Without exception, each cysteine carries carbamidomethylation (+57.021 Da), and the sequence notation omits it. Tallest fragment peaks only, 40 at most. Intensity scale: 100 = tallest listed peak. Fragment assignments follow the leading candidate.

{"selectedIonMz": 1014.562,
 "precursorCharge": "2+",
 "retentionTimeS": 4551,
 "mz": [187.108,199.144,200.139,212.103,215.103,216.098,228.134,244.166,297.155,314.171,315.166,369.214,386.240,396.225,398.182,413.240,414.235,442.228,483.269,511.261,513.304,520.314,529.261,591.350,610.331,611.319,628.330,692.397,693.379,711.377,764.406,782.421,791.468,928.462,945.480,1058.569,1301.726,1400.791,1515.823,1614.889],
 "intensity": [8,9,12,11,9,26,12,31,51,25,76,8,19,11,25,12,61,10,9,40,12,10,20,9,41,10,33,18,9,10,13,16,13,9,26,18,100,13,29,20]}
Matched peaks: 1301.726 = y11; 315.166 = b3; 414.235 = b4; 297.155 = b3-H2O; 610.331 = PNWIV internal; 628.330 = b6; 244.166 = y2; 1515.823 = y13; 216.098 = SQ internal; 398.182 = PNW internal; 314.171 = VVD internal; 1614.889 = y14; 386.240 = a4; 692.397 = y6; 1400.791 = y12; 791.468 = y7; 228.134 = QV internal; 413.240 = VVDV internal; 200.139 = QV-CO internal; 513.304 = b5; 212.103 = PN internal; 396.225 = b4-H2O; 442.228 = QVVD internal; 520.314 = y4; 711.377 = PNWIVT internal; 591.350 = y5; 199.144 = VV internal; 215.103 = VD internal; 187.108 = b2
Call: VSQVVDVPNWIVTAYLPK
P(correct): 0.99
Calculated mass: 2027.1092 Da
Explained intensity: 80%
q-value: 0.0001
Measured neutral mass: 2027.109 Da
Stretches of unproven order: V1-S2, P8-I11, Y15-L16, P17-K18

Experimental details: Experimental condition: organism: Metallosphaera javensis; material: whole cells; treatment: none (host monoculture). Digestion of the proteins employed trypsin. Instrument: Orbitrap Exploris 480, HCD.